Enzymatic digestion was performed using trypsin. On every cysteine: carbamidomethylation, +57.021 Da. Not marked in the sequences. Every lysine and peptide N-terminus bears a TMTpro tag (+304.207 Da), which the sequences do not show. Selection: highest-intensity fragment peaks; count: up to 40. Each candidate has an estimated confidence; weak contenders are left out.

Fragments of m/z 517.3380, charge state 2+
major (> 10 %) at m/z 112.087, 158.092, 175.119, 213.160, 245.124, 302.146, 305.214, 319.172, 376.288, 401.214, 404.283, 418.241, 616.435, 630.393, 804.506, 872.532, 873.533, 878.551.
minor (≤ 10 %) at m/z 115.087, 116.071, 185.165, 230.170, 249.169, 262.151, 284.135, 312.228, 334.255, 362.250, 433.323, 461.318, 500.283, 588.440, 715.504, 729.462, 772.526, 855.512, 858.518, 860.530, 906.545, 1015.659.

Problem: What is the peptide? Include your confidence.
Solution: VIVVGSR (prob. 0.98)

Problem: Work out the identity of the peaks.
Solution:
y1	175.119
b1	404.283
b3	616.435
y1-17	158.092
y3-17	302.146
y4-17	401.214
internal IV	213.160
y6	630.393
a1	376.288
immonium R-17	112.087
y4	418.241
y3	319.172
cleaved tag	305.214
y2-17	245.124
b4	715.504
y5-17	500.283
internal IV-28	185.165
y2	262.151
b5	772.526
internal IVV	312.228
a3	588.440